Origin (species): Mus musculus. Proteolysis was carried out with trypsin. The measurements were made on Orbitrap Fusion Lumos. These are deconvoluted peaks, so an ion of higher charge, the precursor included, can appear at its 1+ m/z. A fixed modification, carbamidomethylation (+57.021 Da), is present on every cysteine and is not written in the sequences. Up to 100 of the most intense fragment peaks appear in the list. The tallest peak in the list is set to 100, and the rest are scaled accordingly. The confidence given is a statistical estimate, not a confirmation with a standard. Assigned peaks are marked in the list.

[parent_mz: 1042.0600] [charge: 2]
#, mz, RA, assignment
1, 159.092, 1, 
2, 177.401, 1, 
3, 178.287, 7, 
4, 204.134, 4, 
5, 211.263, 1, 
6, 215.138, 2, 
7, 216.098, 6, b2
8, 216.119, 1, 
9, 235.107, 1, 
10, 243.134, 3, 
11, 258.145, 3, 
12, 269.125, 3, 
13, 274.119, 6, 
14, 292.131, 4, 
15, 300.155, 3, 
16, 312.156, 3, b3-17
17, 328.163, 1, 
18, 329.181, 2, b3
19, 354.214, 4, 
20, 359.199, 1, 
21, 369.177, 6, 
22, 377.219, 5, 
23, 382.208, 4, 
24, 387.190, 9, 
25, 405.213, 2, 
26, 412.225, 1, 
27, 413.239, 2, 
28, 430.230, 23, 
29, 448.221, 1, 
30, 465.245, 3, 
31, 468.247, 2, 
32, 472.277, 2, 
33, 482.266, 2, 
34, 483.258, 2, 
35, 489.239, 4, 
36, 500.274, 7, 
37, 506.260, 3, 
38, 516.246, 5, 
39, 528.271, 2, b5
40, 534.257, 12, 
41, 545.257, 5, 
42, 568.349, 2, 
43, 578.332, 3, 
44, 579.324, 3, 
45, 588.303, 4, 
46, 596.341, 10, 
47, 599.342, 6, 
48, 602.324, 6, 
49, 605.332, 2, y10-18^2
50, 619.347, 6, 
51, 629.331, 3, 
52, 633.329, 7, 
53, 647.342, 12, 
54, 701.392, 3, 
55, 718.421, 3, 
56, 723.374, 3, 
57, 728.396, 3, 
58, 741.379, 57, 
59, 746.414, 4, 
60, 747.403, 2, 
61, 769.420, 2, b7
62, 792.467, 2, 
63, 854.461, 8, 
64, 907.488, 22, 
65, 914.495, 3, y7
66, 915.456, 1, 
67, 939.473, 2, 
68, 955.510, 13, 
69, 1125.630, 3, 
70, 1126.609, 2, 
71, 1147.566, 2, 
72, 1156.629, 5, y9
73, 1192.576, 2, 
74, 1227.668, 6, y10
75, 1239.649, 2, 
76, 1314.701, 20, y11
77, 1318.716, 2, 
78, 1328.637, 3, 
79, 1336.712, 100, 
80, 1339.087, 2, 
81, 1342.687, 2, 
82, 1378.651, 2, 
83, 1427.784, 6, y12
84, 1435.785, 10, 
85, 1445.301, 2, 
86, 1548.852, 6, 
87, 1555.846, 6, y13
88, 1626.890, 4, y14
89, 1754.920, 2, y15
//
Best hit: SQIQAQISALEEQLQQIR
Match confidence: highly likely, 90%
Formula: C88H151N27O31
Matched intensity: 13%
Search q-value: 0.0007
Protein match: Keratin, type I cytoskeletal 10 (KRT10, P13645)
Location: 405-422
Protein's organism: Homo sapiens
Peptide ends: one end was not made by the enzyme
Order taken from the database: S1-Q2, L10-E11, E12-R18